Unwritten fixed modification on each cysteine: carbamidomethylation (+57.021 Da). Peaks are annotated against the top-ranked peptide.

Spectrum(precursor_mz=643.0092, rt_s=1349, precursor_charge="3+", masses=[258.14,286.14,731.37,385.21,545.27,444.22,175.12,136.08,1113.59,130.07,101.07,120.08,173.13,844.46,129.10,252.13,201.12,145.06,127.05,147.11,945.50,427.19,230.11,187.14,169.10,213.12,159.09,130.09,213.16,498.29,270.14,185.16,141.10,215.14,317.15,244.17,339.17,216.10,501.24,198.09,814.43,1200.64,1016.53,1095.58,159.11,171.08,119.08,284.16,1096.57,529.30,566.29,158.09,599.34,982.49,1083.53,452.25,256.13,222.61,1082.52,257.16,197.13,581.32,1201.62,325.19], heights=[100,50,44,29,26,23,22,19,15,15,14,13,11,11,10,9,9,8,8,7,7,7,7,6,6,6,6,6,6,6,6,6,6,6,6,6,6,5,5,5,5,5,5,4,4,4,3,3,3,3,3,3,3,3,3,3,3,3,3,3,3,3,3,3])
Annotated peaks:
175.12	y1
444.22	y4
222.61	y4(2+)
545.27	y5
731.37	y7
844.46	y8
945.50	y9
1016.53	y10
1113.59	y11
286.14	b3
385.21	b4
498.29	b5
599.34	b6
814.43	b8
158.09	y1-NH3
427.19	y4-NH3
1095.58	y11-H2O
1096.57	y11-NH3
581.32	b6-H2O
145.06	a2
258.14	a3
141.10	int. PA-CO
169.10	int. PA
173.13	int. LS-CO
185.16	int. IV-CO
187.14	int. LT-CO
197.13	int. LT-H2O
198.09	int. QS-H2O
201.12	int. LS
213.16	int. IV
215.14	int. LT
216.10	int. QS
230.11	int. TQ
252.13	int. PAT-H2O
256.13	int. SPA
270.14	int. PAT
317.15	int. TQS
101.07	imm. Q
Interpretation: GDIVLTQSPATLSVTPGDR (high)
Molecular formula: C82H139N23O30; Theoretical neutral mass: 1926.0058 Da; Share of listed intensity explained: 76%; Backbone bonds with an ion: 12 of 18; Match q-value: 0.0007

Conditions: Digestion: trypsin. For these measurements the instrument was Q Exactive HF and fragmentation was done by HCD.